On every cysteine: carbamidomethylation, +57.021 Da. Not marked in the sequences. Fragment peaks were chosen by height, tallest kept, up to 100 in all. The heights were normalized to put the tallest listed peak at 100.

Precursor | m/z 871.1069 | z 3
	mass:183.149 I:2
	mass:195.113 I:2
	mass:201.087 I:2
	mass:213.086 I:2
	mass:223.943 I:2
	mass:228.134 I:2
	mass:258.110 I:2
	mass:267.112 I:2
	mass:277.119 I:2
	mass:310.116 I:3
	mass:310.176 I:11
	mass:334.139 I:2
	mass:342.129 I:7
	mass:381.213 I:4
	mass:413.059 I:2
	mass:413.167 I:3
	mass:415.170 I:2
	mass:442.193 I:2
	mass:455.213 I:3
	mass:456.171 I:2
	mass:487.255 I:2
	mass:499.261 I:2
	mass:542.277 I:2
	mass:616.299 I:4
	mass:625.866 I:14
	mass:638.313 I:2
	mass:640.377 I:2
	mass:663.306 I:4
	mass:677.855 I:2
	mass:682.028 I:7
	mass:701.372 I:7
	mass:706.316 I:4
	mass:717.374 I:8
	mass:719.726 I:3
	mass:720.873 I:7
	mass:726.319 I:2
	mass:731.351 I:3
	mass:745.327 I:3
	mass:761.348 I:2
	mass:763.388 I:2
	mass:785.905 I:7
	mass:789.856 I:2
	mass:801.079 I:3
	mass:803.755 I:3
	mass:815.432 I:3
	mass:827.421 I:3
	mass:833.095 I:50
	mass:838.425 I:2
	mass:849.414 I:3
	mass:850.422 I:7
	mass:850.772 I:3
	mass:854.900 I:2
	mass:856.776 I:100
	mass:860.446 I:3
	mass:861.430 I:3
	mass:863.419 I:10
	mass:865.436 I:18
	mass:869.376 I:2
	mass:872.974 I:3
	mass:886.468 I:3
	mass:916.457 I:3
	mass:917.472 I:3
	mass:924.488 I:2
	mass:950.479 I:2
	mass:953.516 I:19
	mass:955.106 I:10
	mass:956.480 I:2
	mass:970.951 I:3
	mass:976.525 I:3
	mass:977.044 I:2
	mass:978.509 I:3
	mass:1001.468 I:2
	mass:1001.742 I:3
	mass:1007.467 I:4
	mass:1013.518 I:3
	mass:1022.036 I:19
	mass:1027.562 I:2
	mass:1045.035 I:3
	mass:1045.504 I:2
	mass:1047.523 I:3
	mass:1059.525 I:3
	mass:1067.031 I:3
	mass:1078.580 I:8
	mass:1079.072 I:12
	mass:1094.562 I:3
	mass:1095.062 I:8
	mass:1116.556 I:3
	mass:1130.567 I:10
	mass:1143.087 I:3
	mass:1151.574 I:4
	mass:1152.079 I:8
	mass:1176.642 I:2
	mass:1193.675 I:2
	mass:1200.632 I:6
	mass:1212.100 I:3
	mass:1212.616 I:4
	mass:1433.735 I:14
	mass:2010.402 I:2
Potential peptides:
1. (carb)-APDELHYTYLDTFGRPVIVAYK - 0.90
Theoretical neutral mass: 2610.3118 Da
Explained intensity: 34%
Species: Homo sapiens
Observed mass: 2610.299 Da
Stretches of unproven order: P2-E4, T8-D11, T12-V19, Y21-K22
Annotation: y2+ 310.176, int(PDE) 342.129, y3+ 381.213, int(PDEL) 455.213, b4+ 456.171, y11++ 625.866, b6+ 706.316, y21+++ 833.095, p-NH3+++ 865.436, b7+ 869.376, y16++ 953.516, b17-NH3++ 1001.468, y17-NH3++ 1013.518, y17++ 1022.036, y18++ 1078.580, y18++ isotope 1079.072, b20++ 1151.574, b20++ isotope 1152.079

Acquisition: Sample organism: Homo sapiens. The sample: strain: U2OS; treatment: hydroxyurea; time: 24 h; extract: His10-SUMO-2 conjugate purification (denaturing). Digestion enzyme: trypsin. Fragment ions were generated by HCD.